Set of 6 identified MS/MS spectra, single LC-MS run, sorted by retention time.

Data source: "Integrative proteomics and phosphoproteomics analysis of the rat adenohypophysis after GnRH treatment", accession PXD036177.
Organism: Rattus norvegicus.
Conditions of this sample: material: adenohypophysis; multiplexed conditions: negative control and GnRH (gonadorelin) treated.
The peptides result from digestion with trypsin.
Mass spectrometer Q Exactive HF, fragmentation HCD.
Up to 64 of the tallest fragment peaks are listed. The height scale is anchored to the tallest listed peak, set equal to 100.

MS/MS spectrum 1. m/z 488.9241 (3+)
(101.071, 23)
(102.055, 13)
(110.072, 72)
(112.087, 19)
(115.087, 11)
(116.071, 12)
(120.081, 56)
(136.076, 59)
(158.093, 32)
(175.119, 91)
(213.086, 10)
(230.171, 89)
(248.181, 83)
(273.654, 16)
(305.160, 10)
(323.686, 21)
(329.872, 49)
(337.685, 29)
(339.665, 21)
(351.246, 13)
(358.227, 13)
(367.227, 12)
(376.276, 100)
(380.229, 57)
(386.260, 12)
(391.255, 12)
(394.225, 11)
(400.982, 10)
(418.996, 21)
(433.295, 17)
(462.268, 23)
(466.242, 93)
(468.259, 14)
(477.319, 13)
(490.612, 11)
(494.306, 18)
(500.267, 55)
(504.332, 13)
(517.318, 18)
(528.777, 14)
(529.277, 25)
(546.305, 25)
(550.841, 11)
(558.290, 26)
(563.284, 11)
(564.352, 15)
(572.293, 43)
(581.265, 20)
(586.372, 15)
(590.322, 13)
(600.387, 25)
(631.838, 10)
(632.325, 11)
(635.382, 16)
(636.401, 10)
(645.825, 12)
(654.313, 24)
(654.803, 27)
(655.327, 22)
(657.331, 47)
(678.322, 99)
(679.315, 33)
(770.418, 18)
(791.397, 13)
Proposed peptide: [TMT6plex]-RC[Carbamidomethyl]QLPDGSFR
Confidence in the match: firm
Competing matches: none
Error: -0.1 ppm
Fragment matches:
(101.071, 23) [imm(Q)]
(102.055, 13) [?]
(110.072, 72) [?]
(112.087, 19) [imm(R-NH3)]
(115.087, 11) [?]
(116.071, 12) [?]
(120.081, 56) [imm(F)]
(136.076, 59) [?]
(158.093, 32) [y1-NH3]
(175.119, 91) [y1]
(213.086, 10) [int. PD]
(230.171, 89) [tag ion]
(248.181, 83) [?]
(273.654, 16) [b2++]
(305.160, 10) [y2-NH3]
(323.686, 21) [?]
(329.872, 49) [?]
(337.685, 29) [b3++]
(339.665, 21) [y6++]
(351.246, 13) [?]
(358.227, 13) [?]
(367.227, 12) [?]
(376.276, 100) [?]
(380.229, 57) [?]
(386.260, 12) [?]
(391.255, 12) [?]
(394.225, 11) [b4++]
(400.982, 10) [?]
(418.996, 21) [?]
(433.295, 17) [?]
(462.268, 23) [?]
(466.242, 93) [y4]
(468.259, 14) [?]
(477.319, 13) [?]
(490.612, 11) [?]
(494.306, 18) [?]
(500.267, 55) [b6++]
(504.332, 13) [?]
(517.318, 18) [?]
(528.777, 14) [b7++]
(529.277, 25) [b2-NH3]
(546.305, 25) [b2]
(550.841, 11) [?]
(558.290, 26) [?]
(563.284, 11) [b8-H2O++]
(564.352, 15) [?]
(572.293, 43) [b8++]
(581.265, 20) [y5]
(586.372, 15) [?]
(590.322, 13) [?]
(600.387, 25) [?]
(631.838, 10) [?]
(632.325, 11) [?]
(635.382, 16) [?]
(636.401, 10) [?]
(645.825, 12) [b9++]
(654.313, 24) [?]
(654.803, 27) [?]
(655.327, 22) [?]
(657.331, 47) [b3-NH3]
(678.322, 99) [y6]
(679.315, 33) [?]
(770.418, 18) [b4-NH3]
(791.397, 13) [?]

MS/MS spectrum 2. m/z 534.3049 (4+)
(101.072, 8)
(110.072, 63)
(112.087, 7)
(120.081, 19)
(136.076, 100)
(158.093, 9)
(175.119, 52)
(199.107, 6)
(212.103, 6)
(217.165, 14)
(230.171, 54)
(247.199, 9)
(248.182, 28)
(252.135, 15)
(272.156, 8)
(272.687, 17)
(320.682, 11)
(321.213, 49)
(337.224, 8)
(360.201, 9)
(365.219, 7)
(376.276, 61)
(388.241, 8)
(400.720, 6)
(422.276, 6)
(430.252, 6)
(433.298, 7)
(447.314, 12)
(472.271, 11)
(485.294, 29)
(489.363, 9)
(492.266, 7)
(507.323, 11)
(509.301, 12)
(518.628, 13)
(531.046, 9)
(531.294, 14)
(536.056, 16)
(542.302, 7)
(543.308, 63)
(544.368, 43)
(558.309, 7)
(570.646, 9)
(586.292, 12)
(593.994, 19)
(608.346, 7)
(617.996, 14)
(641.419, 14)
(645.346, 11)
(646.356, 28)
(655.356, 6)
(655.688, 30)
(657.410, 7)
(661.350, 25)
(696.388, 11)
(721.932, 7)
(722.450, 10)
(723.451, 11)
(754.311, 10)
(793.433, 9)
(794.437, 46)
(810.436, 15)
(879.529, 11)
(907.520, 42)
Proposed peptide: [TMT6plex]-SPAPNNPTLSPSTPPAK[TMT6plex]
Confidence in the match: good
Competing matches: none
Error: +3.2 ppm; From protein: Myb-binding protein 1A (Mybbp1a, O35821)
Fragment matches:
(101.072, 8) [?]
(110.072, 63) [?]
(112.087, 7) [?]
(120.081, 19) [?]
(136.076, 100) [?]
(158.093, 9) [?]
(175.119, 52) [?]
(199.107, 6) [?]
(212.103, 6) [?]
(217.165, 14) [?]
(230.171, 54) [tag ion]
(247.199, 9) [?]
(248.182, 28) [?]
(252.135, 15) [?]
(272.156, 8) [?]
(272.687, 17) [y3++]
(320.682, 11) [?]
(321.213, 49) [y4++]
(337.224, 8) [?]
(360.201, 9) [?]
(365.219, 7) [?]
(376.276, 61) [y1]
(388.241, 8) [?]
(400.720, 6) [?]
(422.276, 6) [?]
(430.252, 6) [?]
(433.298, 7) [?]
(447.314, 12) [y2]
(472.271, 11) [?]
(485.294, 29) [b3]
(489.363, 9) [?]
(492.266, 7) [?]
(507.323, 11) [?]
(509.301, 12) [?]
(518.628, 13) [?]
(531.046, 9) [?]
(531.294, 14) [?]
(536.056, 16) [?]
(542.302, 7) [?]
(543.308, 63) [?]
(544.368, 43) [y3]
(558.309, 7) [?]
(570.646, 9) [?]
(586.292, 12) [?]
(593.994, 19) [?]
(608.346, 7) [?]
(617.996, 14) [?]
(641.419, 14) [y4]
(645.346, 11) [?]
(646.356, 28) [?]
(655.356, 6) [?]
(655.688, 30) [?]
(657.410, 7) [?]
(661.350, 25) [?]
(696.388, 11) [b5]
(721.932, 7) [?]
(722.450, 10) [?]
(723.451, 11) [?]
(754.311, 10) [?]
(793.433, 9) [?]
(794.437, 46) [?]
(810.436, 15) [b6]
(879.529, 11) [?]
(907.520, 42) [?]

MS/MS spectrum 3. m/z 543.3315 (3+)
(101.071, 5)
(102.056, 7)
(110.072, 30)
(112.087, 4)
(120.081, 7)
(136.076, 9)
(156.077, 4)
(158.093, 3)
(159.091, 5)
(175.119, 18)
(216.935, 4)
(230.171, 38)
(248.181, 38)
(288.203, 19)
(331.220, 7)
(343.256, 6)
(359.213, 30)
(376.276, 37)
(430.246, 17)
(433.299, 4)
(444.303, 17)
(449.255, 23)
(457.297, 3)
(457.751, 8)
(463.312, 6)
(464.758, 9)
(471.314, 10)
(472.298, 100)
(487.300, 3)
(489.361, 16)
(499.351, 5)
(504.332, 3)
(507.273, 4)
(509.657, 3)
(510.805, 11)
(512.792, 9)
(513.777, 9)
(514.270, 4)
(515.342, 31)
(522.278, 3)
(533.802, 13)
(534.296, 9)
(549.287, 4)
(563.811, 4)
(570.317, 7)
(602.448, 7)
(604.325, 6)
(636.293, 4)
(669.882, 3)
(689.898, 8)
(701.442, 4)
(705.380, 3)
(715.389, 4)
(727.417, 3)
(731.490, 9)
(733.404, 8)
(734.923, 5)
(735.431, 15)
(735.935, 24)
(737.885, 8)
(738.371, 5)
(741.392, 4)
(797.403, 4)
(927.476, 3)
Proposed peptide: [TMT6plex]-IRPGEDELLK[TMT6plex]
Confidence in the match: firm
Competing matches: none
Error: +1.0 ppm
Fragment matches:
(101.071, 5) [?]
(102.056, 7) [imm(E)]
(110.072, 30) [?]
(112.087, 4) [imm(R-NH3)]
(120.081, 7) [?]
(136.076, 9) [?]
(156.077, 4) [?]
(158.093, 3) [?]
(159.091, 5) [?]
(175.119, 18) [?]
(216.935, 4) [?]
(230.171, 38) [tag ion]
(248.181, 38) [?]
(288.203, 19) [?]
(331.220, 7) [?]
(343.256, 6) [b1]
(359.213, 30) [?]
(376.276, 37) [y1]
(430.246, 17) [?]
(433.299, 4) [?]
(444.303, 17) [?]
(449.255, 23) [b6++]
(457.297, 3) [?]
(457.751, 8) [?]
(463.312, 6) [?]
(464.758, 9) [?]
(471.314, 10) [?]
(472.298, 100) [?]
(487.300, 3) [?]
(489.361, 16) [y2]
(499.351, 5) [b2]
(504.332, 3) [?]
(507.273, 4) [?]
(509.657, 3) [?]
(510.805, 11) [?]
(512.792, 9) [?]
(513.777, 9) [b7++]
(514.270, 4) [?]
(515.342, 31) [?]
(522.278, 3) [?]
(533.802, 13) [?]
(534.296, 9) [?]
(549.287, 4) [?]
(563.811, 4) [?]
(570.317, 7) [b8++]
(602.448, 7) [y3]
(604.325, 6) [?]
(636.293, 4) [?]
(669.882, 3) [?]
(689.898, 8) [?]
(701.442, 4) [?]
(705.380, 3) [?]
(715.389, 4) [?]
(727.417, 3) [?]
(731.490, 9) [y4]
(733.404, 8) [?]
(734.923, 5) [?]
(735.431, 15) [?]
(735.935, 24) [?]
(737.885, 8) [?]
(738.371, 5) [?]
(741.392, 4) [?]
(797.403, 4) [?]
(927.476, 3) [?]

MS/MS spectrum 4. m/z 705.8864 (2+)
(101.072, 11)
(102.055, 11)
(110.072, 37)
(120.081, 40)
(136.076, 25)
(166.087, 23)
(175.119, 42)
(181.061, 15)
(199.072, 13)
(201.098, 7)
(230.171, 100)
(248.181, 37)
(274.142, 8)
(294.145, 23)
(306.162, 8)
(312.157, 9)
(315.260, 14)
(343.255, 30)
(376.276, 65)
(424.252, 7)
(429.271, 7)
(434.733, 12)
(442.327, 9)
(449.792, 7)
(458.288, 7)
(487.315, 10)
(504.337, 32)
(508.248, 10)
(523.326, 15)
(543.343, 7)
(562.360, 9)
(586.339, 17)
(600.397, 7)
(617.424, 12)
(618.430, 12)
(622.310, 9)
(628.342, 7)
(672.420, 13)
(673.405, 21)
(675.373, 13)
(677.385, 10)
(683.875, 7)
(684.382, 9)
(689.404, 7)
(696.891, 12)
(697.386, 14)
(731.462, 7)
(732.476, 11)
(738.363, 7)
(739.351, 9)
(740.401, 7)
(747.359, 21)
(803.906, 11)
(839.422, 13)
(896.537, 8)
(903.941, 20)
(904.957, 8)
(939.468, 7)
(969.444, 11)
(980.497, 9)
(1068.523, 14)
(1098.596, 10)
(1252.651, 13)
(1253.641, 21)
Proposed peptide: [TMT6plex]-LVTEMGQTFR
Confidence in the match: good
Competing matches: none
Error: +3.0 ppm
Fragment matches:
(101.072, 11) [imm(Q)]
(102.055, 11) [imm(E)]
(110.072, 37) [?]
(120.081, 40) [imm(F)]
(136.076, 25) [?]
(166.087, 23) [?]
(175.119, 42) [y1]
(181.061, 15) [?]
(199.072, 13) [?]
(201.098, 7) [?]
(230.171, 100) [tag ion]
(248.181, 37) [?]
(274.142, 8) [?]
(294.145, 23) [?]
(306.162, 8) [?]
(312.157, 9) [?]
(315.260, 14) [a1]
(343.255, 30) [b1]
(376.276, 65) [?]
(424.252, 7) [?]
(429.271, 7) [?]
(434.733, 12) [?]
(442.327, 9) [b2]
(449.792, 7) [?]
(458.288, 7) [?]
(487.315, 10) [?]
(504.337, 32) [?]
(508.248, 10) [?]
(523.326, 15) [?]
(543.343, 7) [?]
(562.360, 9) [?]
(586.339, 17) [?]
(600.397, 7) [?]
(617.424, 12) [?]
(618.430, 12) [?]
(622.310, 9) [?]
(628.342, 7) [?]
(672.420, 13) [b4]
(673.405, 21) [?]
(675.373, 13) [?]
(677.385, 10) [?]
(683.875, 7) [?]
(684.382, 9) [?]
(689.404, 7) [?]
(696.891, 12) [precursor-H2O++]
(697.386, 14) [precursor-H2O++ 13C]
(731.462, 7) [?]
(732.476, 11) [?]
(738.363, 7) [?]
(739.351, 9) [y6]
(740.401, 7) [?]
(747.359, 21) [?]
(803.906, 11) [?]
(839.422, 13) [?]
(896.537, 8) [?]
(903.941, 20) [?]
(904.957, 8) [?]
(939.468, 7) [?]
(969.444, 11) [y8]
(980.497, 9) [?]
(1068.523, 14) [y9]
(1098.596, 10) [?]
(1252.651, 13) [?]
(1253.641, 21) [?]

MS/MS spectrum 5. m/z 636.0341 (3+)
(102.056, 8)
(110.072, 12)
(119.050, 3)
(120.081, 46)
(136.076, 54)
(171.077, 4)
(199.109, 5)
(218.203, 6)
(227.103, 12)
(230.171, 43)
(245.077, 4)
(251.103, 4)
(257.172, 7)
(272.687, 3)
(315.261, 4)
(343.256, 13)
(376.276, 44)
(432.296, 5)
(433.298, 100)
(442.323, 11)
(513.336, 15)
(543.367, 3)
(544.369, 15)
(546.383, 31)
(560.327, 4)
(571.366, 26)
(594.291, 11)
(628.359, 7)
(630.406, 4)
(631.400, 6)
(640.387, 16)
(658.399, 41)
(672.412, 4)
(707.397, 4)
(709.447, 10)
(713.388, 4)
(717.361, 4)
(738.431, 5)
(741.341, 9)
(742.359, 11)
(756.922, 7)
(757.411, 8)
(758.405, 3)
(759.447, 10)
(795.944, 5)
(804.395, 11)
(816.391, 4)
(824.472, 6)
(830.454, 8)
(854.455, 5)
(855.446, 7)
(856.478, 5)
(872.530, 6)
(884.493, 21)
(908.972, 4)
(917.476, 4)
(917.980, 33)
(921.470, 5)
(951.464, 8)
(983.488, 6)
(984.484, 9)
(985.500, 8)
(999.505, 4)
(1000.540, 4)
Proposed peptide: [TMT6plex]-TLLDSLQSTSSPAK[TMT6plex]
Confidence in the match: good
Competing matches: none
Error: -1.0 ppm
Fragment matches:
(102.056, 8) [?]
(110.072, 12) [?]
(119.050, 3) [?]
(120.081, 46) [?]
(136.076, 54) [?]
(171.077, 4) [?]
(199.109, 5) [?]
(218.203, 6) [?]
(227.103, 12) [?]
(230.171, 43) [tag ion]
(245.077, 4) [?]
(251.103, 4) [?]
(257.172, 7) [?]
(272.687, 3) [y3++]
(315.261, 4) [?]
(343.256, 13) [?]
(376.276, 44) [y1]
(432.296, 5) [?]
(433.298, 100) [?]
(442.323, 11) [?]
(513.336, 15) [?]
(543.367, 3) [?]
(544.369, 15) [y3]
(546.383, 31) [?]
(560.327, 4) [?]
(571.366, 26) [?]
(594.291, 11) [?]
(628.359, 7) [?]
(630.406, 4) [?]
(631.400, 6) [y4]
(640.387, 16) [?]
(658.399, 41) [?]
(672.412, 4) [b4]
(707.397, 4) [?]
(709.447, 10) [?]
(713.388, 4) [?]
(717.361, 4) [?]
(738.431, 5) [?]
(741.341, 9) [?]
(742.359, 11) [?]
(756.922, 7) [?]
(757.411, 8) [?]
(758.405, 3) [?]
(759.447, 10) [b5]
(795.944, 5) [?]
(804.395, 11) [?]
(816.391, 4) [?]
(824.472, 6) [?]
(830.454, 8) [?]
(854.455, 5) [?]
(855.446, 7) [?]
(856.478, 5) [?]
(872.530, 6) [b6]
(884.493, 21) [?]
(908.972, 4) [?]
(917.476, 4) [?]
(917.980, 33) [?]
(921.470, 5) [?]
(951.464, 8) [?]
(983.488, 6) [?]
(984.484, 9) [?]
(985.500, 8) [?]
(999.505, 4) [?]
(1000.540, 4) [?]
Looks chimeric with: [TMT6plex]-IVESPEFSK[TMT6plex]DEDYLGK[TMT6plex]/4 at m/z 636.60, with y2 433.298, b2 442.323, y3 546.383, b3 571.366, b4 658.399, y4 709.447, y5 824.472, b6 884.493

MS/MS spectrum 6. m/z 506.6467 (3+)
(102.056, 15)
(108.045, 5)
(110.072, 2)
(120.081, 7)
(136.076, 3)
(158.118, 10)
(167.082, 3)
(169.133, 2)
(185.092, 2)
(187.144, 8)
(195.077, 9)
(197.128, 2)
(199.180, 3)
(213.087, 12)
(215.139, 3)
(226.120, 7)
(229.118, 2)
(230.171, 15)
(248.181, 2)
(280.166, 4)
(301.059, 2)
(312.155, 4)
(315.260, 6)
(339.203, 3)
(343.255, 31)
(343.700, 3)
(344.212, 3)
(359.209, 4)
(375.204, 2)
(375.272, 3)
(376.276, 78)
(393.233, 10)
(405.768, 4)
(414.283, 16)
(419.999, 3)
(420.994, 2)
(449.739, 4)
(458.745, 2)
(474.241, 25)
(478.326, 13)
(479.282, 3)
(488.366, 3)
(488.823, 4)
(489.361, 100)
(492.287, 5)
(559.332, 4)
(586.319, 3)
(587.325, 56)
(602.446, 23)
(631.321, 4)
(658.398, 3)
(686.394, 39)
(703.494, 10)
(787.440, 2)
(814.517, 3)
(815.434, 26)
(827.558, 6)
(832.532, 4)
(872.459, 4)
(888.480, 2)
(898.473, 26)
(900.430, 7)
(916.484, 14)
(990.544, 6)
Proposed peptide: [TMT6plex]-EDIVETLLK[TMT6plex]
Confidence in the match: firm
Competing matches: none
Error: +4.3 ppm; From protein: Guanylate-binding protein 2 (Gbp2, Q63663)
Fragment matches:
(102.056, 15) [imm(E)]
(108.045, 5) [?]
(110.072, 2) [?]
(120.081, 7) [?]
(136.076, 3) [?]
(158.118, 10) [?]
(167.082, 3) [?]
(169.133, 2) [?]
(185.092, 2) [?]
(187.144, 8) [int. TL-CO]
(195.077, 9) [?]
(197.128, 2) [int. TL-H2O]
(199.180, 3) [?]
(213.087, 12) [?]
(215.139, 3) [int. TL]
(226.120, 7) [?]
(229.118, 2) [int. DI]
(230.171, 15) [tag ion]
(248.181, 2) [?]
(280.166, 4) [?]
(301.059, 2) [?]
(312.155, 4) [?]
(315.260, 6) [?]
(339.203, 3) [?]
(343.255, 31) [?]
(343.700, 3) [?]
(344.212, 3) [?]
(359.209, 4) [?]
(375.204, 2) [?]
(375.272, 3) [?]
(376.276, 78) [y1]
(393.233, 10) [?]
(405.768, 4) [?]
(414.283, 16) [?]
(419.999, 3) [?]
(420.994, 2) [?]
(449.739, 4) [?]
(458.745, 2) [?]
(474.241, 25) [b2]
(478.326, 13) [?]
(479.282, 3) [?]
(488.366, 3) [?]
(488.823, 4) [?]
(489.361, 100) [y2]
(492.287, 5) [?]
(559.332, 4) [a3]
(586.319, 3) [?]
(587.325, 56) [b3]
(602.446, 23) [y3]
(631.321, 4) [?]
(658.398, 3) [a4]
(686.394, 39) [b4]
(703.494, 10) [y4]
(787.440, 2) [a5]
(814.517, 3) [?]
(815.434, 26) [b5]
(827.558, 6) [?]
(832.532, 4) [y5]
(872.459, 4) [?]
(888.480, 2) [?]
(898.473, 26) [b6-H2O]
(900.430, 7) [?]
(916.484, 14) [b6]
(990.544, 6) [?]